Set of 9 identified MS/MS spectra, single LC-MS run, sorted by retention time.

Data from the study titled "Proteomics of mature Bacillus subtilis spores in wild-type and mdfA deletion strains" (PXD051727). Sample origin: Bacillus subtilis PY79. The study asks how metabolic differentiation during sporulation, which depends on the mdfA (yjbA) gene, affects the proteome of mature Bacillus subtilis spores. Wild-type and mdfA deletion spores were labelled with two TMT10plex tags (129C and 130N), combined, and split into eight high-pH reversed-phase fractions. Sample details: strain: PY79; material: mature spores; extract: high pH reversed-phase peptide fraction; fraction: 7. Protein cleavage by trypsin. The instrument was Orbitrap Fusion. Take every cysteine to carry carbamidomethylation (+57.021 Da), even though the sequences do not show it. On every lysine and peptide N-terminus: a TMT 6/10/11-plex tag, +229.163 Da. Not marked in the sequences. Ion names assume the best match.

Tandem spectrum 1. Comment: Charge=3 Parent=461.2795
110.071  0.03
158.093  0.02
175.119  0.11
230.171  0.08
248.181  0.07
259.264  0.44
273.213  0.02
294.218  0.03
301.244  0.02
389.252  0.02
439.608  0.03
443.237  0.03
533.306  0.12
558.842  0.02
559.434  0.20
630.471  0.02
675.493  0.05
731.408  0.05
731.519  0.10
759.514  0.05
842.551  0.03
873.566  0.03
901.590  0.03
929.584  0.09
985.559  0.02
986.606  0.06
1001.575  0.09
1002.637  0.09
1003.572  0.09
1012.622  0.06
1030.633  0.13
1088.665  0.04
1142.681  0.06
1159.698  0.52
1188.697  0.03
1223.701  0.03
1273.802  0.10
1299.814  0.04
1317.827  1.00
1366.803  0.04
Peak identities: y(1)-NH3 158.09 | y(1) 175.12 | whole tag 230.17 | b(1)^2 294.22 | y(3) 389.25 | a(1) 559.43 | a(2) 630.47 | y(7)-CH4SO 731.41 | a(3) 731.52 | b(3) 759.51 | b(4)-CH4SO 842.55 | b(5)-CH4SO 929.58 | b(6)-CH4SO 1030.63
Shortlist:
#1 KATM[Oxidation]STLR (fairly confident, 90%)
Intensity explained: 23%; Cleavages seen: 4 of 7

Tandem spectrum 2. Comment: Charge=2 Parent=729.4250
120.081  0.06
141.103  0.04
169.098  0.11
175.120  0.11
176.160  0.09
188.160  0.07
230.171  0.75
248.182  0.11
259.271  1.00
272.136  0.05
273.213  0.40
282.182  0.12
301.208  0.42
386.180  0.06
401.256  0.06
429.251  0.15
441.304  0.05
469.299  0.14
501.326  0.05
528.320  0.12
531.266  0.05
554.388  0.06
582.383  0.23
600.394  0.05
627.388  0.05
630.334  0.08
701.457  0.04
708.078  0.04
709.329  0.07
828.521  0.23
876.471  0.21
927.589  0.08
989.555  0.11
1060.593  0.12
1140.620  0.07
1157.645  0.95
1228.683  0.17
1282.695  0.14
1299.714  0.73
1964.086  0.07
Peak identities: Imm-F 120.08 | internal PA-CO 141.10 | internal PA 169.10 | y(1) 175.12 | whole tag 230.17 | y(2)-NH3 272.14 | a(1) 273.21 | internal PAI 282.18 | b(1) 301.21 | y(3)-NH3 386.18 | internal PAIF 429.25 | a(3) 441.30 | b(3) 469.30 | internal PAIFV 528.32 | y(4) 531.27 | a(4) 554.39 | b(4) 582.38 | internal PAIFVV 627.39 | y(5) 630.33 | b(6) 828.52 | y(7) 876.47 | b(7) 927.59 | y(8) 989.56 | y(9) 1060.59 | y(10)-NH3 1140.62 | y(10) 1157.65
Shortlist:
#1 APAIFVVQNNR (confident, 99%)
Intensity explained: 64%; Cleavages seen: 7 of 10

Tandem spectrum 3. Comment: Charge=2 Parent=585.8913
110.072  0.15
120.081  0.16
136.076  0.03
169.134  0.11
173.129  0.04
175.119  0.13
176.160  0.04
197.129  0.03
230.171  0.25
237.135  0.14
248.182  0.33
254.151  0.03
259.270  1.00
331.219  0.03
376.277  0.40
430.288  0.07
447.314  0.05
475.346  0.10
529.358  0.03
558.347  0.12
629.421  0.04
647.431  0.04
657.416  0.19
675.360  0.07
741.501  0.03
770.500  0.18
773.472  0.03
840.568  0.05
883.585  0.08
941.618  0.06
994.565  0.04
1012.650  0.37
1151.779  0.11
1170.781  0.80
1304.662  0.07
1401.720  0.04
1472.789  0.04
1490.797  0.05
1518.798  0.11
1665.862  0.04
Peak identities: y(1) 175.12 | whole tag 230.17 | b(1) 331.22 | b(2) 430.29 | b(3) 558.35 | a(4) 629.42 | b(4) 657.42 | y(6) 741.50 | b(5) 770.50 | y(7) 840.57 | b(6) 883.59 | prec 1170.78
Shortlist:
#1 TVQVLLIR (confident, 99%)
Intensity explained: 35%; Cleavages seen: 7 of 7

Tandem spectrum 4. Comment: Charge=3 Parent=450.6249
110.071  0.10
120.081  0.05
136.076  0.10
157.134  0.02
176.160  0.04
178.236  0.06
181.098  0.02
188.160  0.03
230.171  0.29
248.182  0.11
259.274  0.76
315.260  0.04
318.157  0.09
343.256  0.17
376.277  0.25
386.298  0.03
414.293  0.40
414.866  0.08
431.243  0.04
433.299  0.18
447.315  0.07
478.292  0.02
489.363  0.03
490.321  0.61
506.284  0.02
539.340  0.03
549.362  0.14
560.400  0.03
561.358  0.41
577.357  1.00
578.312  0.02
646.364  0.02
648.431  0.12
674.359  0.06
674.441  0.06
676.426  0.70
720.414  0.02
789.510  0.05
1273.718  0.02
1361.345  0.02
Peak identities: Imm-Y 136.08 | whole tag 230.17 | a(1) 315.26 | b(1) 343.26 | y(1) 376.28 | a(2) 386.30 | b(2) 414.29 | y(2) 433.30 | y(3) 490.32 | a(3) 549.36 | y(4) 561.36 | b(3) 577.36 | a(4) 648.43 | y(5) 674.44 | b(4) 676.43 | b(5) 789.51
Shortlist:
#1 LAYVIAGGK (confident, 99%)
Intensity explained: 73%; Cleavages seen: 8 of 8

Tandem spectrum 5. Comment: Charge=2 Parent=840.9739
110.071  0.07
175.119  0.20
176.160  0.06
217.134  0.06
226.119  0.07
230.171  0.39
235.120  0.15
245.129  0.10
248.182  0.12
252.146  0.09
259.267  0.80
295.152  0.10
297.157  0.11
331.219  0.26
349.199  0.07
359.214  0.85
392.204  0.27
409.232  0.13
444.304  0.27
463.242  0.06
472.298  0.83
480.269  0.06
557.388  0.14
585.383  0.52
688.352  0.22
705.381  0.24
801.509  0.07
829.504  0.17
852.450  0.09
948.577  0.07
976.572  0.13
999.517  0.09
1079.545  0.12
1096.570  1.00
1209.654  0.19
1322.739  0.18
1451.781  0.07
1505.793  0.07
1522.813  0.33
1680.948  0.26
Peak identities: Imm-H 110.07 | y(1) 175.12 | internal PF-CO 217.13 | internal PQ 226.12 | whole tag 230.17 | internal PH 235.12 | internal PF 245.13 | y(2)-NH3 295.15 | internal PQA 297.16 | a(1) 331.22 | b(1) 359.21 | y(3)-NH3 392.20 | y(3) 409.23 | a(2) 444.30 | y(4)-NH3 463.24 | b(2) 472.30 | y(4) 480.27 | a(3) 557.39 | b(3) 585.38 | y(6)-NH3 688.35 | y(6) 705.38 | a(5) 801.51 | b(5) 829.50 | y(7) 852.45 | a(6) 948.58 | b(6) 976.57 | y(8) 999.52 | y(9)-NH3 1079.55 | y(9) 1096.57 | y(10) 1209.65 | y(11) 1322.74 | prec 1680.95
Shortlist:
#1 ELLPFFPQAPHR (confident, 99%)
Intensity explained: 82%; Cleavages seen: 9 of 11

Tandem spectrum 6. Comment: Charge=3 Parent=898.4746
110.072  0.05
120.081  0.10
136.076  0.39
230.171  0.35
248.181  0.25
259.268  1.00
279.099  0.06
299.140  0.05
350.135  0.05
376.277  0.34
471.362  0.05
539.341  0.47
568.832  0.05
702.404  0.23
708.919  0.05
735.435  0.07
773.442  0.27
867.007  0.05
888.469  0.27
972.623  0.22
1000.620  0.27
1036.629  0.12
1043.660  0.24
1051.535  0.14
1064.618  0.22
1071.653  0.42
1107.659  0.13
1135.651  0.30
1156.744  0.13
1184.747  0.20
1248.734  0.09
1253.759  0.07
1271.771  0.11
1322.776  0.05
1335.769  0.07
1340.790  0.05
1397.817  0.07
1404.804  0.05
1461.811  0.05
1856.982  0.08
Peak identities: Imm-F 120.08 | Imm-Y 136.08 | whole tag 230.17 | internal YD 279.10 | internal YDA 350.14 | y(1) 376.28 | a(2) 471.36 | y(2) 539.34 | y(3) 702.40 | y(4) 773.44 | y(5) 888.47 | b(7)-CH4SO 1000.62 | y(6) 1051.54 | b(7) 1064.62 | b(8)-CH4SO 1071.65 | a(8) 1107.66 | b(8) 1135.65 | b(9) 1248.73 | b(10)-CH4SO 1271.77 | b(10) 1335.77 | b(11)-H2O 1404.80 | b(12)-H2O 1461.81 | b(15)-CH4SO 1856.98
Shortlist:
#1 RIM[Oxidation]LGTFALSSGYYDAYYK (confident, 99%)
Intensity explained: 62%; Cleavages seen: 10 of 18

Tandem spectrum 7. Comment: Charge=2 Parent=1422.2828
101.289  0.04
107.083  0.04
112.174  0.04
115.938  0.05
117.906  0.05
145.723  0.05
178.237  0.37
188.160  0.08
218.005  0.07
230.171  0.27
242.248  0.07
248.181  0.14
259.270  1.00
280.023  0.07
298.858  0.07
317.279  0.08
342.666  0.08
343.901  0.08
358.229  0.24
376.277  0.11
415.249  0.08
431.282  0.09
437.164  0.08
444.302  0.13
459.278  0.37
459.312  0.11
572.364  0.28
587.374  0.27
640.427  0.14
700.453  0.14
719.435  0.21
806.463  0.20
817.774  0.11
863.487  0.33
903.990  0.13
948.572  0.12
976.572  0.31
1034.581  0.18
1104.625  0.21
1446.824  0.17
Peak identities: whole tag 230.17 | b(1) 358.23 | y(1) 376.28 | a(2) 431.28 | b(2) 459.28 | y(2)-CH4SO 459.31 | b(3) 572.36 | y(4)-CH4SO 587.37 | y(5)-CH4SO 700.45 | b(4) 719.44 | b(5) 806.46 | b(6) 863.49 | a(7) 948.57 | b(7) 976.57 | y(8)-CH4SO 1034.58 | b(8) 1104.63
Shortlist:
#1 QTIFSGIQPSGSVTLGNYIGAM[Oxidation]K (fairly confident, 90%)
Intensity explained: 52%; Cleavages seen: 9 of 22

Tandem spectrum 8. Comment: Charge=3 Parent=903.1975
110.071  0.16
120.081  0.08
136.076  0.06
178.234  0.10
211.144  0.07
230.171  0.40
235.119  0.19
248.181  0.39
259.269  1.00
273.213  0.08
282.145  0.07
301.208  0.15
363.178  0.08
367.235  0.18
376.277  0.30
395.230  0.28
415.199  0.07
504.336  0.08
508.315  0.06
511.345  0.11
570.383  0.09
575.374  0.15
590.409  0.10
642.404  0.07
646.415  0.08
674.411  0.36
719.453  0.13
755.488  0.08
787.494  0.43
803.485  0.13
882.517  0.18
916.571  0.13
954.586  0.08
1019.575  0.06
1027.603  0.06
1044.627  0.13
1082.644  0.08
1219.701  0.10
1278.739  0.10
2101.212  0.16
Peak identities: Imm-H 110.07 | Imm-F 120.08 | Imm-Y 136.08 | whole tag 230.17 | a(1) 273.21 | b(1) 301.21 | internal PHQ 363.18 | y(1) 376.28 | y(2) 504.34 | b(3) 511.35 | y(3) 575.37 | a(4) 646.42 | b(4) 674.41 | b(5) 787.49 | y(5) 803.49 | y(6) 916.57 | y(7)-NH3 1027.60 | y(7) 1044.63 | b(9) 1219.70 | y(9) 1278.74
Shortlist:
#1 APLYLPSFTPLPHQLEVAQK (fairly confident, 90%)
Intensity explained: 48%; Cleavages seen: 12 of 19

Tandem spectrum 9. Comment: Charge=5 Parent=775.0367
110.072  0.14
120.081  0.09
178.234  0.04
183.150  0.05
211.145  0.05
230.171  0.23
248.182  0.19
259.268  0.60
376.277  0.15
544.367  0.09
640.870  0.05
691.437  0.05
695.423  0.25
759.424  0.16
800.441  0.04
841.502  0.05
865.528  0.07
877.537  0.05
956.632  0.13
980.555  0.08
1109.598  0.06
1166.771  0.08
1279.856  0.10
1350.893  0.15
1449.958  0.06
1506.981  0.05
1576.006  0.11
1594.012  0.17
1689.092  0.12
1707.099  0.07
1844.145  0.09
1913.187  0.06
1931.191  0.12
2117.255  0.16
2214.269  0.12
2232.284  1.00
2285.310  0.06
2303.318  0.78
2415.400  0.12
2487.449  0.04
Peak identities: Imm-H 110.07 | internal PL-CO 183.15 | internal PL 211.15 | whole tag 230.17 | y(7)-CH4SO 695.42 | y(7) 759.42 | y(9)-CH4SO 865.53 | b(5) 956.63 | b(7) 1166.77 | b(8) 1279.86 | b(9) 1350.89 | b(10) 1449.96 | b(11) 1506.98 | b(12)-H2O 1576.01 | b(12) 1594.01 | b(13)-H2O 1689.09 | b(13) 1707.10 | b(14) 1844.15 | b(15)-H2O 1913.19 | b(15) 1931.19 | b(17) 2117.26 | b(18)-H2O 2214.27 | b(18) 2232.28 | b(19)-H2O 2285.31 | b(19) 2303.32 | b(21) 2487.45
Shortlist:
#1 VGNKVPLIAVGSIHSADDALAVIENGIPLVAM[Oxidation]GR (fairly confident, 90%)
Intensity explained: 73%; Cleavages seen: 15 of 33